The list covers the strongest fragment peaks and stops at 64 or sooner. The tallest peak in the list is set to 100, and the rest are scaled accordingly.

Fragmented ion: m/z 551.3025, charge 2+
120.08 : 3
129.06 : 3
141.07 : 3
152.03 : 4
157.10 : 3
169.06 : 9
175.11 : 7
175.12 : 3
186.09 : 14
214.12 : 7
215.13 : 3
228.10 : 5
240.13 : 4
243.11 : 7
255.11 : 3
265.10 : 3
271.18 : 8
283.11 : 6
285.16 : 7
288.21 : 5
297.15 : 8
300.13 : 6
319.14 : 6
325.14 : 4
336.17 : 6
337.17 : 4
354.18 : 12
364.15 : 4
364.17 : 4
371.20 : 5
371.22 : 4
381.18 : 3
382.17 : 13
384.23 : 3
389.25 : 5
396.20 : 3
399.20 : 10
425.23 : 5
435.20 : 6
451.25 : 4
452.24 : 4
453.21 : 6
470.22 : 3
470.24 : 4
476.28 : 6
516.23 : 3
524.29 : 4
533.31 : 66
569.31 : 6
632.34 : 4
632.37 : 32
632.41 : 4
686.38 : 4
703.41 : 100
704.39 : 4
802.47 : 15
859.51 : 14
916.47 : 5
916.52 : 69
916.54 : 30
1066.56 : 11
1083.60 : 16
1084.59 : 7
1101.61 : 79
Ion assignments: 175.12: y1, 288.21: y2, 389.25: y3, 476.28: y4, 533.31: y5, 632.37: y6, 703.41: y7, 802.47: y8, 859.51: y9, 916.52: y10, 186.09: b2, 243.11: b3, 300.13: b4, 399.20: b5, 470.24: b6, 569.31: b7, 271.18: y2-NH3, 686.38: y7-NH3, 169.06: b2-NH3, 283.11: b4-NH3, 381.18: b5-H2O, 382.17: b5-NH3, 452.24: b6-H2O, 453.21: b6-NH3, 371.20: a5, 1101.61: precursor, 157.10: internal GV, 214.12: internal GGV, 285.16: internal GGVA
Call: GQGGVAVGSTLR, probability 99%
Chemical formula: C45H80N16O16
Monoisotopic mass: 1100.5938 Da
Bonds covered: 10 of 11
Precursor neutral mass: 1100.590 Da
Order not shown by the fragments: G1-Q2

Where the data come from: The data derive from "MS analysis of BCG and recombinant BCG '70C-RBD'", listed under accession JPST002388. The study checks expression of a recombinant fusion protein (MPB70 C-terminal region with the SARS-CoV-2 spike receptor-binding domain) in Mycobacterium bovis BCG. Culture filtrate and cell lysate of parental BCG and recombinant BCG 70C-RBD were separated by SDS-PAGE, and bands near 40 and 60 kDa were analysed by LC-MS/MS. Conditions of this sample: organism: Mycobacterium bovis BCG; medium: Sauton medium; extract: SDS-PAGE gel band, in-gel trypsin digest. Peptides were generated by digestion with trypsin. MS used: TripleTOF 5600.